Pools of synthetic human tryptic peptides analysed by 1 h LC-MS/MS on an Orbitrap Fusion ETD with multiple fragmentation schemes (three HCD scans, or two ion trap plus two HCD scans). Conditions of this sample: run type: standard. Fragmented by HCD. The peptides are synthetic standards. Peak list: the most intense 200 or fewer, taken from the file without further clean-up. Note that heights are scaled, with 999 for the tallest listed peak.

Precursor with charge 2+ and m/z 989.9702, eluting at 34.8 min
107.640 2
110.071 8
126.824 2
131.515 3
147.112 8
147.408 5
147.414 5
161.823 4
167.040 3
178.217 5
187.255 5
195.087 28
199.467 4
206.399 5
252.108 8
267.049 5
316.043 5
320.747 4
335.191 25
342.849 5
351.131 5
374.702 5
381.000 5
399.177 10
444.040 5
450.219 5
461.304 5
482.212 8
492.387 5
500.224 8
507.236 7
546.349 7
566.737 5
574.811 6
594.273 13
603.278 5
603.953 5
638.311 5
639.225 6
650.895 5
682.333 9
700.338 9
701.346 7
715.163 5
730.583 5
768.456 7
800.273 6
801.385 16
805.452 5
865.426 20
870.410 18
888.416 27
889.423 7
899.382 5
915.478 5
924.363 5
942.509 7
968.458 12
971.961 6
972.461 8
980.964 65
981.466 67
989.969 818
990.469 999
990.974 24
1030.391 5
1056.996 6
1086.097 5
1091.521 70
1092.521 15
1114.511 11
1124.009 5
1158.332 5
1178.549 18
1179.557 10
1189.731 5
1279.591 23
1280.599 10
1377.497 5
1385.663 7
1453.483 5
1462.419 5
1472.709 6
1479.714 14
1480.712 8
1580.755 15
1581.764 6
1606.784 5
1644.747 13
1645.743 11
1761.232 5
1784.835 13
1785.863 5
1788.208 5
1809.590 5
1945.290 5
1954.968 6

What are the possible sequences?
HGGFTSLTSPEGTLSGDSTK
ID confidence: 0.99

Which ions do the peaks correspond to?
y1 = 147.112, y3 = 335.191, y4 = 450.219, y5 = 507.236, y6 = 594.273, y9 = 865.426, y11 = 1091.521, y12 = 1178.549, y13 = 1279.591, y15 = 1479.714, y16 = 1580.755, y18 = 1784.835, b2 = 195.087, b3 = 252.108, b4 = 399.177, b5 = 500.224, b7 = 700.338, b8 = 801.385, b9 = 888.416, b11 = 1114.511, b14 = 1385.663, b15 = 1472.709, b17 = 1644.747, b5-H2O = 482.212, b7-H2O = 682.333, b9-H2O = 870.410, parent-H2O^2 = 980.964, parent^2 = 989.969, Imm-H = 110.071, b7 iso1 = 701.346, b9 iso1 = 889.423, parent-H2O^2 iso1 = 981.466, parent^2 iso1 = 990.469, parent^2 iso2 = 990.974, y11 iso1 = 1092.521, y12 iso1 = 1179.557, y13 iso1 = 1280.599, y15 iso1 = 1480.712, y16 iso1 = 1581.764, b17 iso1 = 1645.743

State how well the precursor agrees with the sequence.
-1.1 ppm, based on a calculated m/z of 989.9713.